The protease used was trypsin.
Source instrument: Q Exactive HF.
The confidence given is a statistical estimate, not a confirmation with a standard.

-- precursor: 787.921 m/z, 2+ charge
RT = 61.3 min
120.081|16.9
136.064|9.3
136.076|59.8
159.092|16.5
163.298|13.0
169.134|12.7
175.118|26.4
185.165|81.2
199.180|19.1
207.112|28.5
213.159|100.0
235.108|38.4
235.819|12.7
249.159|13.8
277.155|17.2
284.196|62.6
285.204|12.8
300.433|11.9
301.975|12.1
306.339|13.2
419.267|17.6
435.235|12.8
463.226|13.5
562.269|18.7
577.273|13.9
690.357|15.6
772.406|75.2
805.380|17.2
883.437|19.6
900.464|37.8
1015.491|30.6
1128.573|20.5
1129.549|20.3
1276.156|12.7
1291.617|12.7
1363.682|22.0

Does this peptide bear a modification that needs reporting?
No, there is none to report.

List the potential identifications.
IVAYLDQPLSWNR, probability 99%

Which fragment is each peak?
175.118 → y(1)+
562.269 → y(4)+
772.406 → y(6)+
900.464 → y(7)+
1015.491 → y(8)+
1128.573 → y(9)+
213.159 → b(2)+
284.196 → b(3)+
883.437 → y(7)-NH3+
185.165 → a(2)+
207.112 → internal AY-CO
235.108 → internal AY
249.159 → internal YL-CO
277.155 → internal YL
136.076 → imm. Y
159.092 → imm. W

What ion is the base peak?
The peak at m/z 213.159 comes from b(2)+, that is, the first 2 residues (IV), charge 1+.

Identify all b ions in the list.
b2 and b3.